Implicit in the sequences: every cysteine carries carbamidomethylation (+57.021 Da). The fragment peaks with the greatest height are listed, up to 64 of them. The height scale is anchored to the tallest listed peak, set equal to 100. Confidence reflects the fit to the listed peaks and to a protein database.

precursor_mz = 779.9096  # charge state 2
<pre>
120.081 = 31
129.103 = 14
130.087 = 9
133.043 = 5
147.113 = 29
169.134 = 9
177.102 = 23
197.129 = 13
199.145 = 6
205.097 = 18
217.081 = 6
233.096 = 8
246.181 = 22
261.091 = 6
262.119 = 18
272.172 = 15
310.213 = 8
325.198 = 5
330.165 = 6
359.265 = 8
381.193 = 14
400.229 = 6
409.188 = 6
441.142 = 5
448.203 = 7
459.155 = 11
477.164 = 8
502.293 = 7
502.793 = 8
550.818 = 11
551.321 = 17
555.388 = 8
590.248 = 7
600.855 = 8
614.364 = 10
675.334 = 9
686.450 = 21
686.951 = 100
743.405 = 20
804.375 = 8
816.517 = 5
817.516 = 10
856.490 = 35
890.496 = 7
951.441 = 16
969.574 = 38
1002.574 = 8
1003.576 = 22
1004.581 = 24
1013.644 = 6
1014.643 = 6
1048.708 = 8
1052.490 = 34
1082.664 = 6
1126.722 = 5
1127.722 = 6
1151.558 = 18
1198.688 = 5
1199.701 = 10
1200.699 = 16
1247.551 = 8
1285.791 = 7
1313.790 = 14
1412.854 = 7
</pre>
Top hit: EMTDIIIETIQPR (prob. 0.99)
Mods: none
Chemical formula: C67H115N17O23S
Calculated mass: 1557.8072 Da
Precursor mass error: -1.7 ppm
Share of listed intensity explained: 20%
Bonds covered: 8 of 12
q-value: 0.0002
Observed mass: 1557.805 Da
Order taken from the database: E1-M2, T3-D4, T9-I10, P12-R13
Labelled peaks:
  272.17 y2
  400.23 y3
  614.36 y5
  743.41 y6
  856.49 y7
  969.57 y8
  1082.66 y9
  261.09 b2
  477.16 b4
  590.25 b5
  459.16 b4-H2O
  233.10 a2

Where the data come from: Recorded for this sample: organism: Gallus gallus; fraction: high-pH fraction 7. For digestion, trypsin was used. Setup: Q Exactive, HCD.